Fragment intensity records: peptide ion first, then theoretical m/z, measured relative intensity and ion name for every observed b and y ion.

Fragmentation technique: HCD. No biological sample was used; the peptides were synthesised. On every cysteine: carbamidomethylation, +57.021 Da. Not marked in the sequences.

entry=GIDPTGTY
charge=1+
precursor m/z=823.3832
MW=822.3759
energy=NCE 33
#m/z	intensità	assegnazione
171.113	370	b2
182.081	110	y1
283.129	100	y2
286.140	250	b3
340.150	60	y3
383.193	70	b4
441.198	80	y4
484.240	70	b5
538.251	1000	y5
541.262	130	b6
642.309	220	b7
653.278	120	y6
//

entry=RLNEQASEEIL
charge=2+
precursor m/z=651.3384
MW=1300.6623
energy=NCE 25
#m/z	intensità	assegnazione
132.102	40	y1
245.186	120	y2
356.690	20	b6++
384.235	20	b3
400.206	20	b7++
464.728	60	b8++
513.278	20	b4
529.249	330	b9++
585.791	60	b10++
641.337	60	b5
712.374	160	b6
799.406	110	b7
928.448	200	b8
1057.491	1000	b9
1170.575	90	b10
//

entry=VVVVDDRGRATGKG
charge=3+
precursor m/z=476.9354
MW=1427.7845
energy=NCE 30
#m/z	intensità	assegnazione
199.144	110	b2
401.736	60	y8++
459.249	130	y9++
516.763	30	y10++
566.297	130	y11++
615.831	1000	y12++
665.365	330	y13++
//

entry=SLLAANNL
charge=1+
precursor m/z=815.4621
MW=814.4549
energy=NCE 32
#m/z	intensità	assegnazione
201.123	630	b2
246.145	210	y2
314.207	1000	b3
360.188	110	y3
385.245	550	b4
431.225	60	y4
456.282	280	b5
502.262	70	y5
570.325	60	b6
615.346	80	y6
//

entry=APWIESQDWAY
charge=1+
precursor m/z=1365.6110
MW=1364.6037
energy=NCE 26
#m/z	intensità	assegnazione
169.097	20	b2
355.176	210	b3
439.198	30	y3
468.261	240	b4
597.303	520	b5
682.283	40	y5
684.335	190	b6
769.315	70	y6
812.394	390	b7
898.358	110	y7
927.421	1000	b8
1011.442	90	y8
1113.500	760	b9
1184.537	870	b10
1197.521	80	y9
1294.574	60	y10
//

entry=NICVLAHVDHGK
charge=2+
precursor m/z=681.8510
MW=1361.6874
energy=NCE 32
#m/z	intensità	assegnazione
147.113	60	y1
204.134	280	y2
228.134	540	b2
341.193	540	y3
346.677	10	y6++
388.165	660	b3
438.738	50	y8++
456.220	280	y4
487.233	260	b4
555.289	270	y5
568.287	630	y10++
580.287	40	b10++
600.317	110	b5
608.798	60	b11++
624.830	160	y11++
671.354	60	b6
692.347	640	y6
763.385	790	y7
808.413	90	b7
876.469	900	y8
907.482	70	b8
975.537	540	y9
1022.509	200	b9
1135.568	1000	y10
1159.568	60	b10
//

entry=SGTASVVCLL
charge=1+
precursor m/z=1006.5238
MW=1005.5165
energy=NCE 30
#m/z	intensità	assegnazione
132.102	207	y1
245.186	207	y2
317.146	517	b4
404.178	552	b5
405.217	724	y3
503.246	1000	b6
504.285	207	y4
602.314	586	b7
762.345	379	b8
875.429	172	b9
//

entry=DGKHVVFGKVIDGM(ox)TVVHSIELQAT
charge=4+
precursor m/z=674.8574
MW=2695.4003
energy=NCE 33
#m/z	intensità	assegnazione
120.066	565	y1
191.103	304	y2
301.151	141	b3
318.677	22	b6++
319.161	33	y3
438.210	65	b4
484.769	207	b9++
534.303	315	b10++
537.278	228	b5
567.299	22	b16+++
590.846	174	b11++
636.346	174	b6
646.008	141	b18+++
648.359	196	b12++
675.019	391	b19+++
676.870	43	b13++
712.714	87	b20+++
750.387	174	b14++
755.728	1000	b21+++
783.415	109	b7
793.423	163	b22+++
799.426	87	y22+++
800.911	43	b15++
815.411	33	y15++
836.109	43	b23+++
840.436	54	b8
850.445	87	b16++
864.945	43	y16++
899.980	98	b17++
968.531	109	b9
1012.025	54	b19++
1068.567	33	b20++
1133.089	152	b21++
1189.630	33	b22++
//

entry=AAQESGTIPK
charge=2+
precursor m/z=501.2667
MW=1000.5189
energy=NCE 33
#m/z	intensità	assegnazione
143.081	220	b2
147.113	90	y1
244.166	1000	y2
271.140	90	b3
301.679	10	y6++
357.250	80	y3
400.183	30	b4
430.230	40	y8++
458.297	20	y4
515.319	110	y5
602.351	340	y6
645.284	10	b7
731.393	400	y7
859.452	160	y8
930.489	20	y9
//

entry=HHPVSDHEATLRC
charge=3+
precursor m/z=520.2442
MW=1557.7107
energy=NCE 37
#m/z	intensità	assegnazione
138.066	30	b2++
179.048	100	y1
275.125	1000	b2
335.150	70	y2
337.156	70	b6++
405.686	60	b7++
443.714	240	y7++
448.234	80	y3
501.227	50	y8++
544.743	250	y9++
549.281	240	y4
594.277	180	y10++
620.318	710	y5
642.804	470	y11++
673.305	150	b6
711.333	20	y12++
749.361	550	y6
886.420	290	y7
1001.447	90	y8
1088.479	330	y9
1187.547	80	y10
1284.600	20	y11
//